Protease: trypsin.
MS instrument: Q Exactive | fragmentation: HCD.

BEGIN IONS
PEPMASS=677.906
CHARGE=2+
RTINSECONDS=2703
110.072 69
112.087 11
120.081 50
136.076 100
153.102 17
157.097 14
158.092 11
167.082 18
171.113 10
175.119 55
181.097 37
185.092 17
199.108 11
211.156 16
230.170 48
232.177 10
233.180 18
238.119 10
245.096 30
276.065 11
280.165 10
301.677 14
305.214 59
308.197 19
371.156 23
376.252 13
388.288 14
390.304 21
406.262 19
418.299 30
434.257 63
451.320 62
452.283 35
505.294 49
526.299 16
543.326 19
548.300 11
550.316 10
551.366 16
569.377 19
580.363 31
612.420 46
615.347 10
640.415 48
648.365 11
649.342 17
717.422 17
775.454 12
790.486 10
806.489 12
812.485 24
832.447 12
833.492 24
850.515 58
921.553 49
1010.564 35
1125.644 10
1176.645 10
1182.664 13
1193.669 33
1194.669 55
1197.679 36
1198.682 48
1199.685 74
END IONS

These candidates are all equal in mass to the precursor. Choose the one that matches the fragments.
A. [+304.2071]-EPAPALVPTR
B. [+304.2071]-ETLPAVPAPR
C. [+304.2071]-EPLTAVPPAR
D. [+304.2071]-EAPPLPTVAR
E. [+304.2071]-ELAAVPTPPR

D ([+304.2071]-EAPPLPTVAR). The counts of b and y ions that match are 3 for A, 3 for B, 3 for C, 7 for D and 3 for E.

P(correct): 0.99
Ions assigned:
imm. R-NH3: 112.087
y1-NH3: 158.092
y1: 175.119
whole tag: 305.214
int. PPL: 308.197
a1: 406.262
b1: 434.257
b2: 505.294
y5-NH3: 526.299
y5: 543.326
b5: 812.485
y8-NH3: 833.492
y8: 850.515
y9: 921.553